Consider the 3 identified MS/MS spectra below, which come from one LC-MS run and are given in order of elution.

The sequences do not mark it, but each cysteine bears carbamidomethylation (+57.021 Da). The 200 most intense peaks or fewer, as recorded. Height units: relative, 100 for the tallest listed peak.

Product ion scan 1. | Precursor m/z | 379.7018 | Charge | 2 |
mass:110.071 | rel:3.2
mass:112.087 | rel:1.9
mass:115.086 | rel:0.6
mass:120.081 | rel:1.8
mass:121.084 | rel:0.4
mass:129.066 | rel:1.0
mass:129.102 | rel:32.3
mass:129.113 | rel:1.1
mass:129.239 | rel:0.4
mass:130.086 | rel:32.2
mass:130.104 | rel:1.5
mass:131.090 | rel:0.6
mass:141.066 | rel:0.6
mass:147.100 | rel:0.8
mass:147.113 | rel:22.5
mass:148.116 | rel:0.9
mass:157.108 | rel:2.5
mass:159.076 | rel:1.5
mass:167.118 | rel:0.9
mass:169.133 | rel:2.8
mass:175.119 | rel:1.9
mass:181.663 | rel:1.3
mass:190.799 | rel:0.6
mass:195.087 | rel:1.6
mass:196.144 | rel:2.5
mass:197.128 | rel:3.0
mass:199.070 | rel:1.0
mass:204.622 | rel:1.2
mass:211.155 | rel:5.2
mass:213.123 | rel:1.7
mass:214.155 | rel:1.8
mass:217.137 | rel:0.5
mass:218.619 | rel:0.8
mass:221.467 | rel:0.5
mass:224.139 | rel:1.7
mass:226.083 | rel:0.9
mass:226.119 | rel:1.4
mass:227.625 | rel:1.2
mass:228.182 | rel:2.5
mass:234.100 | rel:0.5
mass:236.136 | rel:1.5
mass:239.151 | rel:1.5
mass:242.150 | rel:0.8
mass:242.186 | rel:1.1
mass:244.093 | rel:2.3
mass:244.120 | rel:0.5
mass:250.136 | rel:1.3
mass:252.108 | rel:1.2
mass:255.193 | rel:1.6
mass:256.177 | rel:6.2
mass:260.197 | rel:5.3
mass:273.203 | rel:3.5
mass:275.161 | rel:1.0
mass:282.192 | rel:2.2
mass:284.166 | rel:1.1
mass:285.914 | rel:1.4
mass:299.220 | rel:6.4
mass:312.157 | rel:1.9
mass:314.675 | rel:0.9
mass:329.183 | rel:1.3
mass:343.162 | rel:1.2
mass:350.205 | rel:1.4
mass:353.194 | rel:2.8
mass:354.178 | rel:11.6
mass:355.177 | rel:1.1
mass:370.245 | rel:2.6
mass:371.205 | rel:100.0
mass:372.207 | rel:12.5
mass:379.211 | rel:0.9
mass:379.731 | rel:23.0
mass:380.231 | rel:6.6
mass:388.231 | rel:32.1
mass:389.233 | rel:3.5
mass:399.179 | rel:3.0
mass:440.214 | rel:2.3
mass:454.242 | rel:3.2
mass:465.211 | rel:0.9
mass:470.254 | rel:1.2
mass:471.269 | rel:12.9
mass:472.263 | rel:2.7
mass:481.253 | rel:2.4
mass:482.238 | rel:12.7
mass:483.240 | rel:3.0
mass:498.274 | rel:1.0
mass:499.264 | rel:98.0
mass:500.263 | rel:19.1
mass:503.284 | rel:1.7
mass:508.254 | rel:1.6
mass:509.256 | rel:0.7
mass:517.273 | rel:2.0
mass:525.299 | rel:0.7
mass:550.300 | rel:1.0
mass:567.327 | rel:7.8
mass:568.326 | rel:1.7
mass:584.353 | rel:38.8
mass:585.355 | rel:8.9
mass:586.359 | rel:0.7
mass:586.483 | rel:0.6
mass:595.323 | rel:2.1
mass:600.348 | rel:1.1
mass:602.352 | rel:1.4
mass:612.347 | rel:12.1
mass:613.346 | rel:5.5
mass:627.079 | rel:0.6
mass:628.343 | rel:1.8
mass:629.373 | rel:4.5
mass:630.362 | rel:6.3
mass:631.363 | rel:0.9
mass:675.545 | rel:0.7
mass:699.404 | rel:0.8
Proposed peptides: {"HGGFVNK": 0.90}
PTMs: none
Peak annotations:
147.113: y1
195.087: b2
252.108: b3
399.179: b4
129.102: y1-H2O
130.086: y1-NH3
234.100: b3-H2O
110.071: imm(H)
120.081: imm(F)
121.084: imm(F) M+1
131.090: y1-NH3 M+1
148.116: y1 M+1

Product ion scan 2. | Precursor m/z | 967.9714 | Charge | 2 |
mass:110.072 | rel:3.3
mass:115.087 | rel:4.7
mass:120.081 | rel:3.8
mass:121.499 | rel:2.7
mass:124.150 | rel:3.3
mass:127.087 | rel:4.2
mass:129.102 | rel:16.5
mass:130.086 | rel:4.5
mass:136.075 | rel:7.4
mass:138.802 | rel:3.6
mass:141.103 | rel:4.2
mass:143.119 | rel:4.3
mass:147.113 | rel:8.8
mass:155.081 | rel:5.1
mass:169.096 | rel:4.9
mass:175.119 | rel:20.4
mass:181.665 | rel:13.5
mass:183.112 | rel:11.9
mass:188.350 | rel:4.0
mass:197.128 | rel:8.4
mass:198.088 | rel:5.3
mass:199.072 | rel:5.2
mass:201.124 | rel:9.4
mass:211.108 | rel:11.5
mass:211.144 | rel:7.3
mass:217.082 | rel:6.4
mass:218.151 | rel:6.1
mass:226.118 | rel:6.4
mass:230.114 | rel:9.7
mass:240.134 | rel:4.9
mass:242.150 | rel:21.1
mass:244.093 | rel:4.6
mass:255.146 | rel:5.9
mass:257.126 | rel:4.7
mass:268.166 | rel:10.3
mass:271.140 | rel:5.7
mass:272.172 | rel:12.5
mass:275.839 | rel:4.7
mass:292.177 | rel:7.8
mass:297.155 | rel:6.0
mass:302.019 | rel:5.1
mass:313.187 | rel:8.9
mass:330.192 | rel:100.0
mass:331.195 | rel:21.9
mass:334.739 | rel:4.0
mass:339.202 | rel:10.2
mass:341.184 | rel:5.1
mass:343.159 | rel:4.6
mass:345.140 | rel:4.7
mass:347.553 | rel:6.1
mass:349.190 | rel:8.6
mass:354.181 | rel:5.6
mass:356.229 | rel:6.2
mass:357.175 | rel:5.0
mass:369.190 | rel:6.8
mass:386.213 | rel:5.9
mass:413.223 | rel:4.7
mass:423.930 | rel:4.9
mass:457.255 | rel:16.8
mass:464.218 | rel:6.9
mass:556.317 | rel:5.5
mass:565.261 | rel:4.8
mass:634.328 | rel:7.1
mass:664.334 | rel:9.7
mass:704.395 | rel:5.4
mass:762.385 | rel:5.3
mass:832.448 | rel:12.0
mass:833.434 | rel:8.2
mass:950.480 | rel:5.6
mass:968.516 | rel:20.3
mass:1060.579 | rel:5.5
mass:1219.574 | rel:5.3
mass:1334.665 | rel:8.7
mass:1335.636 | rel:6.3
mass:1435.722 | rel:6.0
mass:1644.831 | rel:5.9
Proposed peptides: {"AGLAAADTGLNM[+15.9949]AGAAVDMAK": 0.90}
PTMs: oxidation on M12
Peak annotations:
147.113: y1
218.151: y2
349.190: y3
464.218: y4
634.328: y6
762.385: y8
242.150: b3
313.187: b4
129.102: y1-H2O
130.086: y1-NH3
201.124: y2-NH3

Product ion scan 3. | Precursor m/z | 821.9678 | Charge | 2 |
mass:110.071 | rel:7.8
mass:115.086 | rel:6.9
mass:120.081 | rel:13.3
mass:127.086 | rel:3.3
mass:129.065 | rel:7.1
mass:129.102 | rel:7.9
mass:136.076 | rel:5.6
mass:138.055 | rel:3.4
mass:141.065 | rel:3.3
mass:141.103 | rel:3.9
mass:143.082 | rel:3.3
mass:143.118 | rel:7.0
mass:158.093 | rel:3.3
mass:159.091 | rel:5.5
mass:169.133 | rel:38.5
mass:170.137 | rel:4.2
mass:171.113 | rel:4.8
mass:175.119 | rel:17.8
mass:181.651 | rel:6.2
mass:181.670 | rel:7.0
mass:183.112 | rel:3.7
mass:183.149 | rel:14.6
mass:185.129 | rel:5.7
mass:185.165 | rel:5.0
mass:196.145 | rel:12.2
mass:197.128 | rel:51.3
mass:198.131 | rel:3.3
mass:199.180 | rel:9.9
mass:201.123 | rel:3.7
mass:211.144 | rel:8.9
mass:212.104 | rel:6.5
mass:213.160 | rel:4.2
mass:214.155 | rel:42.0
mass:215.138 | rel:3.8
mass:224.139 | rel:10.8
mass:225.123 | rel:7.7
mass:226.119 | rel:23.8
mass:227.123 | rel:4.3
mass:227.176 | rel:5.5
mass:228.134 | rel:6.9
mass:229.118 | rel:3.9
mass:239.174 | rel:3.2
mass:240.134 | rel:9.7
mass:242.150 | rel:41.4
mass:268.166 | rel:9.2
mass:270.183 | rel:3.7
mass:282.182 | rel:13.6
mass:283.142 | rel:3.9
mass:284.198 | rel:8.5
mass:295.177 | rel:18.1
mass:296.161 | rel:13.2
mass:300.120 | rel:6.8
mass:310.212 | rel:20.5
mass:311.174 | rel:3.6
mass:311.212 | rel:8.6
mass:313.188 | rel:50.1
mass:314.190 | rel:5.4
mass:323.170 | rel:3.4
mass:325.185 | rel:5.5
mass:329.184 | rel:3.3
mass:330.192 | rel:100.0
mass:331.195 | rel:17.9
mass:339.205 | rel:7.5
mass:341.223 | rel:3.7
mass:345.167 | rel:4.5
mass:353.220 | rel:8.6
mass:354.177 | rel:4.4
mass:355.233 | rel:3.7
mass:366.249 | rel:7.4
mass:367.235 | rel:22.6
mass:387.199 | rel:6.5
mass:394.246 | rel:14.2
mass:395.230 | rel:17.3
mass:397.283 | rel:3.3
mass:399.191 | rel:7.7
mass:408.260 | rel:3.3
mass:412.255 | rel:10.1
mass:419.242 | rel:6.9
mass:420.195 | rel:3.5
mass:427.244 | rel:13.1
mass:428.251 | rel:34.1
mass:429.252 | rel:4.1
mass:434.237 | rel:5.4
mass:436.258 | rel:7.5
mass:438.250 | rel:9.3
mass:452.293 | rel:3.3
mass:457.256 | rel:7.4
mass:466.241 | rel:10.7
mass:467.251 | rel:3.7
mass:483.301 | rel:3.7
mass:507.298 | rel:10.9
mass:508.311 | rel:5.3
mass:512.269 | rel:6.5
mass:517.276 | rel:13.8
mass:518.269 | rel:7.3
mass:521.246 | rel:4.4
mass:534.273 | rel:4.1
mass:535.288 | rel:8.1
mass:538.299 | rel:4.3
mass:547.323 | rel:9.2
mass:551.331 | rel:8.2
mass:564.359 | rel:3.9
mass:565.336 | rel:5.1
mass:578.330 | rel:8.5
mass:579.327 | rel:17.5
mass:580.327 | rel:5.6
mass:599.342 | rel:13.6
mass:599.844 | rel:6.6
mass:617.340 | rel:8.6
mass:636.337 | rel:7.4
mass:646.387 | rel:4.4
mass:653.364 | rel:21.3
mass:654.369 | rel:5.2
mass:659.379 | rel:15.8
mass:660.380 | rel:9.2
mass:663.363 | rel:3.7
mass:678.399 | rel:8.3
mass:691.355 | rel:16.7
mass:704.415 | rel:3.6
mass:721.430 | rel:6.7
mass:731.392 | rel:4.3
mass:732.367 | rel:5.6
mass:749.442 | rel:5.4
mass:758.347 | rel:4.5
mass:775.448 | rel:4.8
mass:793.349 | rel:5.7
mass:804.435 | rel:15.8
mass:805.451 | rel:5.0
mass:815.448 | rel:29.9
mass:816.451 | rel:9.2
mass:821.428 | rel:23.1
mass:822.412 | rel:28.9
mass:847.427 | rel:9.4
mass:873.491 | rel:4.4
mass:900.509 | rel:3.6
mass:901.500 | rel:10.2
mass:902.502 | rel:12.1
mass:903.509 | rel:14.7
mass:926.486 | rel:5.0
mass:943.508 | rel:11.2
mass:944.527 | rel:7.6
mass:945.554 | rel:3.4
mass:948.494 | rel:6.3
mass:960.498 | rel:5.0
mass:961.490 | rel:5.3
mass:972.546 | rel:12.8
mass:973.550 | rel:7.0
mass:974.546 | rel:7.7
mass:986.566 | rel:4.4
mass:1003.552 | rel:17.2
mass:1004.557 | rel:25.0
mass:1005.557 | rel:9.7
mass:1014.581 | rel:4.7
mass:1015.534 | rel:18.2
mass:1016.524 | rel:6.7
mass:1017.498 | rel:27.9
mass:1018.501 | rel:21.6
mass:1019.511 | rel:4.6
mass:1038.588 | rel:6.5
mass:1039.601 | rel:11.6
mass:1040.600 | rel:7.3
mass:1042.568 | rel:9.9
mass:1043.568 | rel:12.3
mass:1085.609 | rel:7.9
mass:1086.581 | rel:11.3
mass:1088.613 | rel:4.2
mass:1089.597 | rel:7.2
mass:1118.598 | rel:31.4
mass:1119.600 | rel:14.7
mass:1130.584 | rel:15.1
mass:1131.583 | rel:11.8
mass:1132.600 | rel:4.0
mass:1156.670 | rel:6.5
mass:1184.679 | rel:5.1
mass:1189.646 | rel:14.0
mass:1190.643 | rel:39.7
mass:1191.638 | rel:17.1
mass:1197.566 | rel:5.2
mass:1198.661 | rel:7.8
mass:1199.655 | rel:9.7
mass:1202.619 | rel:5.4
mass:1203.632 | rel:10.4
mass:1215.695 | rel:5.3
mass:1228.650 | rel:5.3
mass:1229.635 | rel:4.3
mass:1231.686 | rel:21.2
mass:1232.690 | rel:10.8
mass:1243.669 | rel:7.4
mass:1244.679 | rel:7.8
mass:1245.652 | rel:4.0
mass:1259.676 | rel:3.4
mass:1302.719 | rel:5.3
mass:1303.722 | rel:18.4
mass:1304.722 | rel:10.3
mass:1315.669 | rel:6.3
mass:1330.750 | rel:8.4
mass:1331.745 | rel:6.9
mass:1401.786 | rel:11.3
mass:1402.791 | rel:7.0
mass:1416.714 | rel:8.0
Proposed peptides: {"QLAVLGLTGHPQPIAAG": 0.90}
PTMs: none
Peak annotations:
428.251: y5
653.364: y7
948.494: y10
1118.598: y12
1231.686: y13
1330.750: y14
1401.786: y15
242.150: b2
313.188: b3
412.255: b4
1215.695: b12
129.065: y2-H2O
636.337: y7-NH3
387.199: y8-NH3(2+)
466.241: y10-NH3(2+)
1043.568: y11-H2O
224.139: b2-H2O
225.123: b2-NH3
295.177: b3-H2O
296.161: b3-NH3
394.246: b4-H2O
395.230: b4-NH3
508.311: b5-NH3
565.336: b6-NH3
1198.661: b12-NH3
599.342: b12-H2O(2+)
704.415: b14-H2O(2+)
775.448: b16-H2O(2+)
214.155: a2
270.183: int. VLG
282.182: int. PIA
284.198: int. LAV
323.170: int. PQP
329.184: int. GLTG
353.220: int. PIAA
397.283: int. LAVL
436.258: int. PQPI
578.330: int. PQPIAA
110.071: imm(H)
314.190: b3 M+1
429.252: y5 M+1
599.844: b12-H2O(2+) M+1
654.369: y7 M+1
1119.600: y12 M+1
1199.655: b12-NH3 M+1
1232.690: y13 M+1
1331.745: y14 M+1
1402.791: y15 M+1
Probable co-eluting peptide: AAPVLWTQQVLTTGR, 2+, precursor 820.96. Ions: b2 143.082, y1 175.119, b3 240.134, b4 339.205, y4 434.237, y5 547.323, y6 646.387, y8 902.502, y9 1003.552, y11 1302.719

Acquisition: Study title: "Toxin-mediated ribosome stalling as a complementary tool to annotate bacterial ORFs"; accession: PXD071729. organism=Mycobacterium tuberculosis H37Rv. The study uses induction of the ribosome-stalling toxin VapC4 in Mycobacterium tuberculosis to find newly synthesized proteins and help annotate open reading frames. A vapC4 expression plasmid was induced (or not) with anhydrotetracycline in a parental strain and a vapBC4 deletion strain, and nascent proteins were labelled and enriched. Digest: trypsin. Acquisition instrument: Orbitrap Eclipse.